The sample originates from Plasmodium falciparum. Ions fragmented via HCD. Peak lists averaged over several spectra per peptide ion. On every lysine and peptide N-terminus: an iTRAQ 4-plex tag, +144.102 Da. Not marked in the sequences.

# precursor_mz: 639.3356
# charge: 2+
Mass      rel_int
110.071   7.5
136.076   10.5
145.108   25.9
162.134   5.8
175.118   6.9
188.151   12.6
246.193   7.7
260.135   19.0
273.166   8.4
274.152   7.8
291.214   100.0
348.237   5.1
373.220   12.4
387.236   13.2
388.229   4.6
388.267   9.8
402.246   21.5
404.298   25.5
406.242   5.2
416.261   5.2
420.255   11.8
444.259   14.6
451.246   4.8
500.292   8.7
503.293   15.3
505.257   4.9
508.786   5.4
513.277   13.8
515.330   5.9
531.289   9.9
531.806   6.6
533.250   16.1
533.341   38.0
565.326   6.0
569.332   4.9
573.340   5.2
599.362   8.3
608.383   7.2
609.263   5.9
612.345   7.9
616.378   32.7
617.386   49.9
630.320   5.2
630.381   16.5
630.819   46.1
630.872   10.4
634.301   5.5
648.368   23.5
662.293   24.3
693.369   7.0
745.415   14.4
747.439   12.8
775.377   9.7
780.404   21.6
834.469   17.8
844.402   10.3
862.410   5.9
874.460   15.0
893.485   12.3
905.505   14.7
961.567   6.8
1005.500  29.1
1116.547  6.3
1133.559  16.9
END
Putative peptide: QMEELSLQR, probability 99%
Modifications: only the fixed ones
Chemical formula: C50[13C]3H92N15[15N]O18S
Share of listed intensity explained: 30%
Residues whose order the peaks leave open: L7-Q8
Peak assignments: 145.11: cleaved tag; 175.12: y1; 273.17: b1; 416.26: y3; 503.29: y4; 505.26: a3; 533.25: b3; 616.38: y5; 630.82: p-NH3++; 634.30: a4; 662.29: b4; 745.42: y6; 775.38: b5; 844.40: b6-H2O; 862.41: b6; 874.46: y7; 1005.50: y8